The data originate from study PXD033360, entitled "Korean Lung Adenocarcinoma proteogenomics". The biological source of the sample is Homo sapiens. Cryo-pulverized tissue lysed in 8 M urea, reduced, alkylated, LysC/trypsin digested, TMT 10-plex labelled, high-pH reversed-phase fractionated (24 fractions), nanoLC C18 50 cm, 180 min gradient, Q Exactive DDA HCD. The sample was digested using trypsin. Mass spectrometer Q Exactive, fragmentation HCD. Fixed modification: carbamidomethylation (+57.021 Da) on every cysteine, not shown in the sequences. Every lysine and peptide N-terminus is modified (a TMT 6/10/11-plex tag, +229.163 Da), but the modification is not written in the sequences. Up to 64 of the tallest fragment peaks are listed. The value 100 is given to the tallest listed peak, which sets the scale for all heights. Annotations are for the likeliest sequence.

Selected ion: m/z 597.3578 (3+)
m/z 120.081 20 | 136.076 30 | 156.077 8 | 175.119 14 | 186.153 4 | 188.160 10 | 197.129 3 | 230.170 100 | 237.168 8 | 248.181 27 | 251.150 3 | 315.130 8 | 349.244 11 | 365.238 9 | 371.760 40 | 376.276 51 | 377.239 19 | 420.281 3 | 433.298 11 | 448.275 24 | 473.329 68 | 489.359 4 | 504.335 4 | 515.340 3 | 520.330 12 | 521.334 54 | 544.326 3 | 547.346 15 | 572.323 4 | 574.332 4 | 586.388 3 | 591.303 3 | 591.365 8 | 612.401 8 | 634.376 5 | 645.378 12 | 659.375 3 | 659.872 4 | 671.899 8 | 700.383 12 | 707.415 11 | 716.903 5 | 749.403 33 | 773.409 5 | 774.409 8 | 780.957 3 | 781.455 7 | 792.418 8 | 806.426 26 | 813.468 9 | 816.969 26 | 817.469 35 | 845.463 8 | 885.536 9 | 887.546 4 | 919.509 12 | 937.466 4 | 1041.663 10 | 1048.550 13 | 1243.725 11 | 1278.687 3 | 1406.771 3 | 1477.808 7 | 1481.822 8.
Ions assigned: 120.081 immonium F; 230.170 tag ion; 237.168 y2++; 349.244 a1; 371.760 y4++; 376.276 y1; 377.239 b1; 420.281 a2; 448.275 b2; 473.329 y2; 521.334 y7++; 547.346 b3; 612.401 y3-NH3; 634.376 b4; 659.375 b10++; 659.872 b10++ M+1; 671.899 y10++; 707.415 y11++; 749.403 b5; 806.426 b6; 919.509 b7; 1041.663 y7; 1048.550 b8; 1243.725 y9
Best hit: FAVSDGLELRPK - 0.99
Mods: only the fixed ones
Chemical formula: C76[13C]8H138N18[15N]2O22
Error: +0.7 ppm
Explained intensity: 61%
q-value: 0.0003
Organism: Homo sapiens
Precursor neutral mass: 1789.052 Da
Residues the ladder does not order: L9-R10